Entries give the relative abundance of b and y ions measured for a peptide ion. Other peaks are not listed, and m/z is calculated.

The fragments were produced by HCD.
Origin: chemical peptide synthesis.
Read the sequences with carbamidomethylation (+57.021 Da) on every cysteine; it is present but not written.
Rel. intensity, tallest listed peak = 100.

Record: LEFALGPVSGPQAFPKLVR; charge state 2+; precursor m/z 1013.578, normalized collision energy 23
175.119, 33 "y1"
243.134, 9 "b2"
274.187, 10 "y2"
390.202, 16 "b3"
461.239, 41 "b4"
574.324, 24 "b5"
612.419, 41 "y5"
631.345, 30 "b6"
698.409, 54 "y13++"
726.920, 100 "y14++"
759.488, 19 "y6"
783.462, 43 "y15++"
818.980, 33 "y16++"
827.466, 59 "b8"
830.525, 8 "y7"
892.515, 60 "y17++"
914.498, 16 "b9"
971.520, 11 "b10"
1055.636, 25 "y9"
1112.657, 55 "y10"
1199.690, 45 "y11"
1395.811, 61 "y13"
1414.737, 17 "b14"
1452.832, 98 "y14"
1565.916, 11 "y15"

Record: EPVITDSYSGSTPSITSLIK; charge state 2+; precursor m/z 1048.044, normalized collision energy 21
147.113, 11 "y1"
260.197, 10 "y2"
326.171, 11 "b3"
439.255, 25 "b4"
561.361, 19 "y5"
655.330, 9 "b6"
742.362, 15 "b7"
858.529, 69 "y8"
934.996, 11 "y18++"
959.577, 22 "y9"
992.457, 22 "b9"
1046.609, 13 "y10"
1049.479, 100 "b10"
1103.631, 40 "y11"
1190.663, 61 "y12"
1353.726, 12 "y13"
1440.758, 25 "y14"
1555.785, 19 "y15"
1656.833, 23 "y16"

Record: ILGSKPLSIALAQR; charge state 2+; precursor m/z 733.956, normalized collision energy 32
175.119, 12 "y1"
227.175, 10 "b2"
284.197, 4 "b3"
371.229, 6 "b4"
374.215, 2 "y3"
484.798, 2 "y9++"
499.324, 4 "b5"
548.846, 7 "y10++"
558.336, 6 "y5"
620.872, 8 "y12++"
671.420, 2 "y6"
677.414, 9 "y13++"
758.452, 8 "y7"
871.536, 5 "y8"
909.577, 2 "b9"
968.589, 100 "y9"
1096.684, 4 "y10"
1240.737, 12 "y12"

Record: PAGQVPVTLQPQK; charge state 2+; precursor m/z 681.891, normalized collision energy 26
147.113, 6 "y1"
169.097, 12 "b2"
226.119, 10 "b3"
354.177, 39 "b4"
372.224, 28 "y3"
453.246, 63 "b5"
455.771, 3 "y8++"
500.283, 4 "y4"
550.298, 2 "b6"
613.367, 2 "y5"
649.367, 2 "b7"
714.414, 4 "y6"
750.414, 2 "b8"
813.483, 2 "y7"
863.499, 3 "b9"
910.536, 100 "y8"
1009.604, 12 "y9"
1194.684, 10 "y11"
1265.721, 3 "y12"

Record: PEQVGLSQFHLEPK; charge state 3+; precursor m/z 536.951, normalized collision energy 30
147.113, 17 "y1"
187.108, 2 "y3++"
227.103, 50 "b2"
244.166, 100 "y2"
312.179, 7 "y5++"
355.161, 43 "b3"
373.208, 8 "y3"
385.713, 6 "y6++"
449.743, 2 "y7++"
454.230, 15 "b4"
486.292, 14 "y4"
493.259, 23 "y8++"
511.251, 9 "b5"
549.801, 7 "y9++"
562.280, 13 "b10++"
578.311, 35 "y10++"
618.822, 9 "b11++"
623.351, 17 "y5"
624.335, 14 "b6"
627.846, 20 "y11++"
683.344, 58 "b12++"
691.875, 12 "y12++"
711.367, 2 "b7"
731.870, 2 "b13++"
756.396, 13 "y13++"
770.420, 19 "y6"
839.426, 5 "b8"
898.478, 9 "y7"
985.510, 19 "y8"
986.494, 10 "b9"
1123.553, 4 "b10"
1155.616, 13 "y10"
1254.684, 4 "y11"

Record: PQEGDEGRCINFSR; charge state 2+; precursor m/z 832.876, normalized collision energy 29
175.119, 19 "y1"
226.119, 18 "b2"
262.151, 5 "y2"
355.161, 4 "b3"
505.253, 10 "y8++"
523.262, 5 "y4"
527.210, 15 "b5"
569.775, 100 "y9++"
628.770, 4 "b11++"
636.346, 3 "y5"
655.799, 46 "y11++"
702.304, 3 "b12++"
720.320, 5 "y12++"
784.350, 5 "y13++"
796.377, 13 "y6"
1009.500, 12 "y8"
1138.542, 13 "y9"
1490.633, 4 "b13"